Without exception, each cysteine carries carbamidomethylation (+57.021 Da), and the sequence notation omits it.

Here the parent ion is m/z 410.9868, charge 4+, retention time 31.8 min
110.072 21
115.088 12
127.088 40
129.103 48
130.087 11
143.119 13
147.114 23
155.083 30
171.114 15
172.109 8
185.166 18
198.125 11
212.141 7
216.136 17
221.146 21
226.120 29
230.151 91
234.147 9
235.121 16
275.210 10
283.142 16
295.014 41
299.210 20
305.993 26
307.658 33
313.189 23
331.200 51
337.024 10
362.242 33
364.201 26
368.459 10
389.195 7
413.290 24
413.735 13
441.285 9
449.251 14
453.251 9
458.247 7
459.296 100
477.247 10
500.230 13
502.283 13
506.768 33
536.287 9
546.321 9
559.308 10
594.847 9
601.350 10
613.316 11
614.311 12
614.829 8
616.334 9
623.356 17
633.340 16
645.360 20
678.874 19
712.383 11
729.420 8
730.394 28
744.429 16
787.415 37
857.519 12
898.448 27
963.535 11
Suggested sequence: LGPQGPPHLVADPSKK
P(correct): 0.99
Molecular formula: C74H121N21O21 | Matched intensity: 49% | Cleavages seen: 11 of 15 | Protein: Gastrin (GAST, P01350) | Order not shown by the fragments: L1-G2, P3-Q4, P7-H8, A11-D12
Peak labels: 147.114 (y(1)) | 275.210 (y(2)) | 362.242 (y(3)) | 459.296 (y(4)) | 230.151 (y(4)(2+)) | 645.360 (y(6)) | 744.429 (y(7)) | 857.519 (y(8)) | 546.321 (y(10)(2+)) | 594.847 (y(11)(2+)) | 623.356 (y(12)(2+)) | 368.459 (y(14)(4+)) | 171.114 (b(2)) | 453.251 (b(5)) | 449.251 (b(9)(2+)) | 129.103 (y(1)-H2O) | 130.087 (y(1)-NH3) | 441.285 (y(4)-H2O) | 221.146 (y(4)-H2O(2+)) | 364.201 (y(7)-NH3(2+)) | 678.874 (y(13)-NH3(2+)) | 143.119 (a(2)) | 283.142 (int GPQ) | 313.189 (int PSK) | 389.195 (int GPPH) | 477.247 (int PQGPP) | 614.311 (int PQGPPH) | 633.340 (int PHLVAD) | 110.072 (H immonium)

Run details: The biological material was derived from Homo sapiens. Fragmentation was done with HCD.